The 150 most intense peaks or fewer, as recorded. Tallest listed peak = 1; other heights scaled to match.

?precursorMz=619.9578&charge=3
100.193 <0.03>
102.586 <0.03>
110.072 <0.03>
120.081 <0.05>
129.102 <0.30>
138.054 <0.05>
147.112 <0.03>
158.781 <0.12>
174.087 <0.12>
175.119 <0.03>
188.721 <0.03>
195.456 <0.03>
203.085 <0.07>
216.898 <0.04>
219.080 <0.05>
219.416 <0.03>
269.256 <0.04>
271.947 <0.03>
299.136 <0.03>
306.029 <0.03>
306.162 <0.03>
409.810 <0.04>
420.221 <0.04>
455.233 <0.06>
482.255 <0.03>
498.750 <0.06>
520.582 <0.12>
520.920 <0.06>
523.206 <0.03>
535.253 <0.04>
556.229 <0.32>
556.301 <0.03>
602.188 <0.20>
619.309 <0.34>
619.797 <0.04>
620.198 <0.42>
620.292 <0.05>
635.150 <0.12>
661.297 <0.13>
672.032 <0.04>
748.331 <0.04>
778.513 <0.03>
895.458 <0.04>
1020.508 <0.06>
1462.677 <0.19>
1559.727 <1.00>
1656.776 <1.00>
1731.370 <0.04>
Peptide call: NSPPPYGFHLSPEEMR
How sure: 90%
Runners-up: nothing close
Modifications: none | Chemical formula: C83H120N22O25S | Calculated monoisotopic mass: 1856.8516 Da | Precursor error: +0.0 ppm | Matched intensity: 49% | Source protein: Rhomboid-related protein 4 (RHBDD1, Q8TEB9) | Protein positions: 290-305 | Taxon: Homo sapiens
Interpreted peaks: y1 +R at 175.12 | y2 +M at 306.16 | y5 +PEE at 661.30 | y6 +S at 748.33 | y12 at 1462.68 | y13 +P at 1559.73 | y13+++ at 520.58 | y14 +P at 1656.78 | b3 +NSP at 299.14 | a2 at 174.09 | imm. H at 110.07 | imm. F at 120.08 | y13+++ isotope at 520.92

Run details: The biological material was derived from Homo sapiens. The sample: strain: HCT116; material: cells; treatment: DSP crosslinking; extract: immunoprecipitation, on-bead tryptic digest. The proteins were cleaved with trypsin. These spectra were measured on Q Exactive Plus. Peaks come from MaxQuant's processed lists, in which most multiply charged fragments are given as 1+.